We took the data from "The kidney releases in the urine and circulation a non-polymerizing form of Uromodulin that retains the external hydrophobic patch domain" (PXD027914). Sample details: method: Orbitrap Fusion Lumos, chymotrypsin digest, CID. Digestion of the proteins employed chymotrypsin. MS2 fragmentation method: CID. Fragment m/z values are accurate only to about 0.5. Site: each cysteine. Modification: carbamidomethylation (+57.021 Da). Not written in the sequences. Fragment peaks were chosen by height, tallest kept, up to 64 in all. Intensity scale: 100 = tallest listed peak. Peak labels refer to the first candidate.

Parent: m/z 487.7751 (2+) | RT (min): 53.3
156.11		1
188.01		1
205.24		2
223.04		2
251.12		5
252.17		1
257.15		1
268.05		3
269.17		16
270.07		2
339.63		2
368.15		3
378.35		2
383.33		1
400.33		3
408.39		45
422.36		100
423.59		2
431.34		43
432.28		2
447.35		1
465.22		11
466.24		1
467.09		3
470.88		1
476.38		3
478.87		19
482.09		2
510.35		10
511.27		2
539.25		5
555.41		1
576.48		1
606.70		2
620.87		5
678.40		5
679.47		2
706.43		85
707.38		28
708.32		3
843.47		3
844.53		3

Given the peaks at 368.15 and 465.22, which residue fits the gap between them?
The spacing of 97.07 matches proline (P), whose residue mass is 97.05.

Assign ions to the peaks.
268.05: b2, 269.17: y2, 368.15: y3, 422.36: b7++, 465.22: y4, 466.24: y4 isotope, 478.87: p-H2O++, 510.35: b4, 511.27: b4 isotope, 678.40: a6, 706.43: b6, 843.47: b7

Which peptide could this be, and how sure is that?
(pyro)-QRLEPVHL (high, 99%)

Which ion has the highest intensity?
That peak, m/z 422.36, is b7++: the first 7 residues (QRLEPVH), charge 2+.

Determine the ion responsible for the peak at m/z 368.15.
The ion y3 accounts for m/z 368.15: the last 3 residues (VHL), charge 1+.